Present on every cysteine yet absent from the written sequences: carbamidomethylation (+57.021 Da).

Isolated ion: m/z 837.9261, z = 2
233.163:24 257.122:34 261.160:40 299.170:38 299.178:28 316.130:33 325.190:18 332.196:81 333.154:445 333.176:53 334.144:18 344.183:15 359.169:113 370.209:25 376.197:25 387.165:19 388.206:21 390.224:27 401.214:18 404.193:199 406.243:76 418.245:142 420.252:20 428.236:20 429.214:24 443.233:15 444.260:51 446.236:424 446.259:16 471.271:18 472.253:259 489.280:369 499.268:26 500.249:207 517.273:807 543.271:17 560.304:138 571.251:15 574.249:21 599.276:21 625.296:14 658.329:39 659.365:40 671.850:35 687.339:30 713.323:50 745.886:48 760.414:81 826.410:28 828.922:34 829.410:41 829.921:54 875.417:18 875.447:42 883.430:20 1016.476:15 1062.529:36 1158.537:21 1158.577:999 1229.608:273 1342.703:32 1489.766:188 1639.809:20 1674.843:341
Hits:
- GQFLAPWDTVNIGEK, 0.99
PTMs: none | Elemental formula: C77H115N19O23 | Calculated monoisotopic mass: 1673.8413 Da | Precursor error: -2.2 ppm | Share of listed intensity explained: 78% | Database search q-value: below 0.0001 | From protein: 3-deoxy-8-phosphooctulonate synthase (Amuc_0676, B2UPX8) | Measured neutral mass: 1673.838 Da | Stretches of unproven order: G1-Q2, P6-W7, G13-K15
Annotation:
y10 1158.58
b5 517.27
b3 333.15
b4 446.24
a5 489.28
parent 1674.84
b11 1229.61
b5-NH3 500.25
y13 1489.77
a4 418.25
y5 560.30
y7 760.41
FLA internal 332.20
y3 333.18
PWDTVN internal 713.32
y8 875.45
parent-NH3^2 829.41
y6 659.37
FL internal 261.16
y12^2 671.85
parent-H2O^2 828.92
b3-NH3 316.13
b5-H2O 499.27
FL-CO internal 233.16
b4-NH3 429.21
PWDTV internal 599.28
b4-H2O 428.24
y5-NH3 543.27
y4 446.26
b9 1016.48

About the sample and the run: The sample was prepared from Akkermansia muciniphila ATCC BAA-835. enzyme=trypsin. Instrument = timsTOF Pro.